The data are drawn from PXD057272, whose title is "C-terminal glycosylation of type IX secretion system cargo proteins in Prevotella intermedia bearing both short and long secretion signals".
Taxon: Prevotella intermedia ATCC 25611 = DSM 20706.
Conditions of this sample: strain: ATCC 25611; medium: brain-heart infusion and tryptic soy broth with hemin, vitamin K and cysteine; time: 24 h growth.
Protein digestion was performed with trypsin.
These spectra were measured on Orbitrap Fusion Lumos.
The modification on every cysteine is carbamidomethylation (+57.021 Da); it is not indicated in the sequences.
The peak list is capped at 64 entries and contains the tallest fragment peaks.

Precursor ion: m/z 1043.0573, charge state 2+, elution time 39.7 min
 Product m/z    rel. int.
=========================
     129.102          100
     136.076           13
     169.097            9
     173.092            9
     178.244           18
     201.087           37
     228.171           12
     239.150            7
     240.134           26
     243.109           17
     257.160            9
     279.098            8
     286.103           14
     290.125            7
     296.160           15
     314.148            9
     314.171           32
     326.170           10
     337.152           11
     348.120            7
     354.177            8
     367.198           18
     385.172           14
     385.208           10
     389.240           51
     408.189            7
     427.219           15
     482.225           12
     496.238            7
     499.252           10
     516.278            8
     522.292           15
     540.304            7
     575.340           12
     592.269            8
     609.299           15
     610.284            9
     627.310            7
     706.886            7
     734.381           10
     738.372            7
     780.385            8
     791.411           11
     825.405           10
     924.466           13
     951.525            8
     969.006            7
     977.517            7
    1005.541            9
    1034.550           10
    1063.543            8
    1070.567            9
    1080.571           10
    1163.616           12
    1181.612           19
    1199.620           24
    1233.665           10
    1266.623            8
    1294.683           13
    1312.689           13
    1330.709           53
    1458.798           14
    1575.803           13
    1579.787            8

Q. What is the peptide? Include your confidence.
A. EALANQKPVETISESVKEL, confident

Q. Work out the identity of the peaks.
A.
  389.240 y_3
  575.340 y_5
  791.411 y_7
  1005.541 y_9
  1233.665 y_11
  1330.709 y_12
  1458.798 y_13
  201.087 b_2
  314.171 b_3
  385.208 b_4
  499.252 b_5
  627.310 b_6
  951.525 b_9
  1080.571 b_10
  1181.612 b_11
  1294.683 b_12
  977.517 b_18++
  1312.689 y_12-H2O
  296.160 b_3-H2O
  367.198 b_4-H2O
  482.225 b_5-NH3
  609.299 b_6-H2O
  610.284 b_6-NH3
  738.372 b_7-NH3
  1063.543 b_10-NH3
  1163.616 b_11-H2O
  1579.787 b_15-H2O
  969.006 b_18-NH3++
  173.092 a_2
  1034.550 parent-NH3++
  228.171 int(VK)
  243.109 int(NQ)
  257.160 int(QK)
  314.148 int(ANQ)
  326.170 int(PVE)
  427.219 int(PVET)
  540.304 int(PVETI)

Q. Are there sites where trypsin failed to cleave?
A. Number missed: 1, directly after K17.

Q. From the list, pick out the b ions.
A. b2, b3, b4, b5, b6, b9, b10, b11, b12 and b18.